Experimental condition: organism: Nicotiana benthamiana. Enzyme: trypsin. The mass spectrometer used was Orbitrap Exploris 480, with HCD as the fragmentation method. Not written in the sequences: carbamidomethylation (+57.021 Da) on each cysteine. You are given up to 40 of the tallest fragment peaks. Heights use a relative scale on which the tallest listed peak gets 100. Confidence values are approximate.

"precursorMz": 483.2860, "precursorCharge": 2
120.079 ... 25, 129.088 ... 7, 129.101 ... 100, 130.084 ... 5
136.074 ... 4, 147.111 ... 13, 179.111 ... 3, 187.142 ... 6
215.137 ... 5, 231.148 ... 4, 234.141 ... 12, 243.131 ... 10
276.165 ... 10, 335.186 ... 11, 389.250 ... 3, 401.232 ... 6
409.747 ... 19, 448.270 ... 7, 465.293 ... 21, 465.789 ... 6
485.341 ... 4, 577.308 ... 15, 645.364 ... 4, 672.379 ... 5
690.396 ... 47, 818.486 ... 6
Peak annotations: 120.079 [immonium F]; 129.101 [y_1-H2O]; 130.084 [y_1-NH3]; 147.111 [y_1]; 187.142 [int. LT-CO]; 215.137 [int. LT]; 234.141 [y_2]; 243.131 [int. IE]; 276.165 [b_2]; 335.186 [y_3]; 389.250 [b_3]; 401.232 [y_7-NH3^2]; 409.747 [y_7^2]; 448.270 [y_4]; 577.308 [y_5]; 672.379 [y_6-H2O]; 690.396 [y_6]; 818.486 [y_7]
Sequences that fit:
* FKIELTSK (confidence 99%)
Chemical formula: C45H76N10O13
Calculated monoisotopic mass: 964.5593 Da
Error: -2.0 ppm
Intensity explained: 85%
Cleavages seen: 7 of 7
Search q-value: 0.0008
Observed mass: 964.557 Da
Order taken from the database: none